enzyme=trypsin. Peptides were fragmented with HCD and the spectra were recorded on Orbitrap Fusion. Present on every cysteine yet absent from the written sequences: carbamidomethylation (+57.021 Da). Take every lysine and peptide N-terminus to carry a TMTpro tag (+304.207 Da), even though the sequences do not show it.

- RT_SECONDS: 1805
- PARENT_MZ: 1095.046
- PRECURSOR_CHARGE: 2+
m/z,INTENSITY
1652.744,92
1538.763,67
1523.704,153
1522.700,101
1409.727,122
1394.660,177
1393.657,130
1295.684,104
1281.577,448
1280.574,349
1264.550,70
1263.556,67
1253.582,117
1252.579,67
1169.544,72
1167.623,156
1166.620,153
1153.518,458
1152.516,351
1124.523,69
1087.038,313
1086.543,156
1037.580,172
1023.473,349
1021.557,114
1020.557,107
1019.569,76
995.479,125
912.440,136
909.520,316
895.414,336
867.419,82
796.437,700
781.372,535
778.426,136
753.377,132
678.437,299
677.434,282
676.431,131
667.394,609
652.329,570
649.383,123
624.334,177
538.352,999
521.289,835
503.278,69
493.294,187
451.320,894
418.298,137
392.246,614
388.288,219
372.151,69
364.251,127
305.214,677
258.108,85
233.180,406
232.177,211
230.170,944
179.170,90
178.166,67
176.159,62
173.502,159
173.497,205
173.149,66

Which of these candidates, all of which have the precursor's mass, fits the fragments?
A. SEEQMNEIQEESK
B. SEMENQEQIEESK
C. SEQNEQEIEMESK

B fits best.

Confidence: firm
Fragment assignments:
  451.320 y1 +K
  538.352 y2 +S
  667.394 y3 +E
  796.437 y4 +E
  909.520 y5 +I
  1037.580 y6 +Q
  1166.620 y7 +E
  392.246 b1 +S
  521.289 b2 +E
  652.329 b3 +M
  781.372 b4 +E
  895.414 b5 +N
  1023.473 b6 +Q
  1152.516 b7 +E
  1280.574 b8 +Q
  1393.657 b9 +I
  1522.700 b10 +E
  649.383 y3-H2O
  778.426 y4-H2O
  1019.569 y6-H2O
  1020.557 y6-NH3
  503.278 b2-H2O
  1263.556 b8-NH3
  364.251 a1
  493.294 a2
  624.334 a3
  753.377 a4
  867.419 a5
  995.479 a6
  1124.523 a7
  1252.579 a8
  1086.543 p-NH3++
  258.108 internal QE
  372.151 internal ENQ
  305.214 tag ion
  1021.557 y6-NH3 isotope
  1087.038 p-NH3++ isotope
  1153.518 b7 isotope
  1167.623 y7 isotope
  1264.550 b8-NH3 isotope
  1281.577 b8 isotope
  1394.660 b9 isotope
  1523.704 b10 isotope